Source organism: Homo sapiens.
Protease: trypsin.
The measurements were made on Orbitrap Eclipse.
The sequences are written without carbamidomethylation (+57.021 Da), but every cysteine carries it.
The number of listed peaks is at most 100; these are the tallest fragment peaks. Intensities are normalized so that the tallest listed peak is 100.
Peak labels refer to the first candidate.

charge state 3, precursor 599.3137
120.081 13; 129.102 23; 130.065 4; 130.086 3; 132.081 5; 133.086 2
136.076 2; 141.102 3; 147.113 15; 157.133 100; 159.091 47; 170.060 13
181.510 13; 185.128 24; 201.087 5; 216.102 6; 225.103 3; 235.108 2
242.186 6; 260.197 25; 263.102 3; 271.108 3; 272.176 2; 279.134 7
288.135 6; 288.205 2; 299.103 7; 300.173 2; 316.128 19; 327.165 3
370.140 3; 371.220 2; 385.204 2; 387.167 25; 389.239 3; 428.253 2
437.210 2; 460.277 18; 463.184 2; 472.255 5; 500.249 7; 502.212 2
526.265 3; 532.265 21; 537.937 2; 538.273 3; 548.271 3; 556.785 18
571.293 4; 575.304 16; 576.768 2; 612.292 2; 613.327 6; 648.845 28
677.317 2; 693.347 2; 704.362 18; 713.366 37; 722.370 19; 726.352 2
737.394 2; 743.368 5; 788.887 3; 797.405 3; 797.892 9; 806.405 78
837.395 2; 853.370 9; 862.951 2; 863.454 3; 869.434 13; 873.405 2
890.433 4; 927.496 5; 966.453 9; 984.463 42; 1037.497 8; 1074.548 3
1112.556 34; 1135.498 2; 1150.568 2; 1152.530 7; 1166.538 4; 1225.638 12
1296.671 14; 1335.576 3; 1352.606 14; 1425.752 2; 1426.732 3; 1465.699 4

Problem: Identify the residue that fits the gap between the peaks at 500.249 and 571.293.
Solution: That is a gap of 71.044, so it matches alanine (A) (residue mass 71.037).

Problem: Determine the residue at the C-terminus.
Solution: Residue: lysine (K).

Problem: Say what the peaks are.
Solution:
147.113,y1 +K
260.197,y2 +I
389.239,y3 +E
460.277,y4 +A
575.304,y5 +D
722.370,y6 +F
869.434,y7 +F
984.463,y8 +D
1112.556,y9 +K
556.785,y9(2+)
1225.638,y10 +I
613.327,y10(2+)
1296.671,y11 +A
648.845,y11(2+)
713.366,y12(2+) +E
806.405,y13(2+) +W
537.937,y13(3+)
862.951,y14(2+) +I
185.128,b2 +AI
500.249,b4 +WE
571.293,b5 +A
927.496,b8 +IKD
129.102,y1-H2O
130.086,y1-NH3
242.186,y2-H2O
966.453,y8-H2O
548.271,y9-NH3(2+)
797.405,y13-H2O(2+)
797.892,y13-NH3(2+)
157.133,a2
472.255,a4
201.087,internal EA
235.108,internal DF-CO
263.102,internal DF
272.176,internal IW-CO
288.135,internal WE-CO
300.173,internal IW
316.128,internal WE
387.167,internal WEA
428.253,internal AIKD
463.184,internal FDAE
120.081,F immonium
159.091,W immonium
538.273,y13(3+) isotope
863.454,y14(2+) isotope

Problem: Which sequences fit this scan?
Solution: AIWEAIKDFFDAEIK
Confidence: 0.99
Alternative assignments: none close